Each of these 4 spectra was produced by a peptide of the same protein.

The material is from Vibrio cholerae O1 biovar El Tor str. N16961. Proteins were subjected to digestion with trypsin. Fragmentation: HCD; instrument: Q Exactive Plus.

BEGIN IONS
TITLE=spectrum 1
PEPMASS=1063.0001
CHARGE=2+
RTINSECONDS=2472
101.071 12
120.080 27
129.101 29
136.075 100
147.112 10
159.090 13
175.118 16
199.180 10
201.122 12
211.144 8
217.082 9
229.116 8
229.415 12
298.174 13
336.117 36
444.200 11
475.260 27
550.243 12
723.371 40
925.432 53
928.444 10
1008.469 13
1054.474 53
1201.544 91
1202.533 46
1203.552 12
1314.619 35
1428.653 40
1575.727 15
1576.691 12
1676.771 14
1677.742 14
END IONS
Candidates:
1. GDYITFNLFESDFTTAQR (0.99)
Identified fragments: 101.071 is Q immonium; 120.080 is F immonium; 136.075 is Y immonium; 175.118 is y1; 217.082 is int(ES); 336.117 is b3; 475.260 is y4; 550.243 is b5; 723.371 is y6; 925.432 is y8; 1054.474 is y9; 1201.544 is y10; 1314.619 is y11; 1428.653 is y12; 1575.727 is y13; 1676.771 is y14

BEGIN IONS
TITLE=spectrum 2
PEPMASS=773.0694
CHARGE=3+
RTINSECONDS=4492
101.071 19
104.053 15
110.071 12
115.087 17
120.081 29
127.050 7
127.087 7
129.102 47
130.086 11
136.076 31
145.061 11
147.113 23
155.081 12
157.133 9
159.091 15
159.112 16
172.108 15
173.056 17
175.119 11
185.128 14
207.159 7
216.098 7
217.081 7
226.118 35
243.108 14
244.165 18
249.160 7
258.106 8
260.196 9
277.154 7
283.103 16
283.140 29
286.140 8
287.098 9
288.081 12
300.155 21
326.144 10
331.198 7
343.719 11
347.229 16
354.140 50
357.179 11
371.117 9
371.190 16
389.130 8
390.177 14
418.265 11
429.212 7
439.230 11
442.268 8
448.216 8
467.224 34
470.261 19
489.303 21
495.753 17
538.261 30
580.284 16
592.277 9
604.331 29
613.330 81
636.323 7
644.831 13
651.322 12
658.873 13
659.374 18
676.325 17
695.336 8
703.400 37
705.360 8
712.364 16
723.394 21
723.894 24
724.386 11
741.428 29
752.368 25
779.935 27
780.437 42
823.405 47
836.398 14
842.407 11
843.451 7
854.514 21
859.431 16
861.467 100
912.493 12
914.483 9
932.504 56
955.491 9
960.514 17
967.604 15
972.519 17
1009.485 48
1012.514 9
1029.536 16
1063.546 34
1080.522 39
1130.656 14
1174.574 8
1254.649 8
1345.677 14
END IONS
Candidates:
1. LADAVNQFLGPQMASAVDAASIK (0.99)
Identified fragments: 101.071 is Q immonium; 104.053 is M immonium; 120.081 is F immonium; 129.102 is y1-18; 130.086 is y1-17; 147.113 is y1; 157.133 is a2; 185.128 is b2; 258.106 is int(ADA); 260.196 is y2; 283.140 is int(GPQ); 286.140 is int(DAV); 300.155 is b3; 347.229 is y3; 357.179 is int(ADAV); 371.190 is b4; 390.177 is int(NQF); 418.265 is y4; 442.268 is a5; 470.261 is b5; 489.303 is y5; 604.331 is y6; 636.323 is y13-17^2+; 644.831 is y13^2+; 695.336 is b7-17; 703.400 is y7; 712.364 is b7; 842.407 is b8-17; 843.451 is y9-18; 859.431 is b8; 861.467 is y9; 932.504 is y10; 955.491 is b9-17; 972.519 is b9; 1012.514 is b10-17; 1029.536 is b10; 1063.546 is y11; 1174.574 is y12-17; 1254.649 is b12; 1345.677 is y14

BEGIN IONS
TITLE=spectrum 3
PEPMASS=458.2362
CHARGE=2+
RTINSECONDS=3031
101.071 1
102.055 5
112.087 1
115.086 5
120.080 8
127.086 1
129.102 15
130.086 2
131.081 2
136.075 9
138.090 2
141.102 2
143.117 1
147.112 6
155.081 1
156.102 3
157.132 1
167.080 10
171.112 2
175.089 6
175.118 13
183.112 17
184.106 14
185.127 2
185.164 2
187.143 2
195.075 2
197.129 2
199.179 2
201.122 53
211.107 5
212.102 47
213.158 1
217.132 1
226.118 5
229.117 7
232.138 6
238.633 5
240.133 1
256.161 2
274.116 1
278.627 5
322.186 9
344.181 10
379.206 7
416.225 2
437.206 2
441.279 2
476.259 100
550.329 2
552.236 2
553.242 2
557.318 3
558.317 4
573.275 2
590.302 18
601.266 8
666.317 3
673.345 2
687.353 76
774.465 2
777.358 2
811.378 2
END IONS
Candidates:
1. EVPNPFGR (0.99)
Identified fragments: 102.055 is a1; 112.087 is R-17 immonium; 120.080 is F immonium; 175.118 is y1; 184.106 is int(PN-28); 197.129 is int(VP); 201.122 is a2; 211.107 is b2-18; 212.102 is int(PN); 229.117 is b2; 232.138 is y2; 238.633 is y4^2+; 344.181 is y6^2+; 379.206 is y3; 476.259 is y4; 573.275 is y5-17; 590.302 is y5; 666.317 is b6-18; 687.353 is y6

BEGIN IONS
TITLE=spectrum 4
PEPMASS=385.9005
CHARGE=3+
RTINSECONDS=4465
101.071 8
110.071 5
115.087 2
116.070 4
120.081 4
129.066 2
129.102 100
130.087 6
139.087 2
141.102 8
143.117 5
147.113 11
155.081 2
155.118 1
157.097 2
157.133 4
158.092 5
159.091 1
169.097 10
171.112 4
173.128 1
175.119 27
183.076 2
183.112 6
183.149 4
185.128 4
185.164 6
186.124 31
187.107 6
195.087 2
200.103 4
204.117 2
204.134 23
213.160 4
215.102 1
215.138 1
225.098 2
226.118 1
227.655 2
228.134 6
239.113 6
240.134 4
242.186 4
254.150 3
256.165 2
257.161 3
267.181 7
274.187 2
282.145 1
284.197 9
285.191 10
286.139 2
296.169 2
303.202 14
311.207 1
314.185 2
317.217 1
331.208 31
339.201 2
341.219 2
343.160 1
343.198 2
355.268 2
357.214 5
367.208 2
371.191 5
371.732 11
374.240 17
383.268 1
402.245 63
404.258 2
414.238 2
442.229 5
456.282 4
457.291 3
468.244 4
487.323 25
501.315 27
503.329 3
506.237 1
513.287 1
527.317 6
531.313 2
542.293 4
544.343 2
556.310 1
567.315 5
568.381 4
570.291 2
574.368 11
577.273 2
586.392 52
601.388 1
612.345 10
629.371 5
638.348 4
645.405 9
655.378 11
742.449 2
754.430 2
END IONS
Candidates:
1. IKDVAQVAGVR (0.99)
Identified fragments: 101.071 is Q immonium; 158.092 is y1-17; 175.119 is y1; 228.134 is int(VAG); 242.186 is b2; 257.161 is y2-17; 274.187 is y2; 286.139 is int(DVA); 314.185 is y3-17; 331.208 is y3; 339.201 is b3-18; 343.198 is int(KDV); 357.214 is b3; 402.245 is y4; 414.238 is int(KDVA); 456.282 is b4; 501.315 is y5; 513.287 is y10-17^2+; 527.317 is b5; 612.345 is y6-17; 629.371 is y6; 638.348 is b6-17; 655.378 is b6

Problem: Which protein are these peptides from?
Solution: Flagellar P-ring protein (flgI, Q9KQ14).

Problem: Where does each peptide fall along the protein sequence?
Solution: IKDVAQVAGVR (21-31), EVPNPFGR (171-178), GDYITFNLFESDFTTAQR (179-196), LADAVNQFLGPQMASAVDAASIK (197-219).

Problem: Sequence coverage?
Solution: Coverage by residue: 60 of 361 (17%).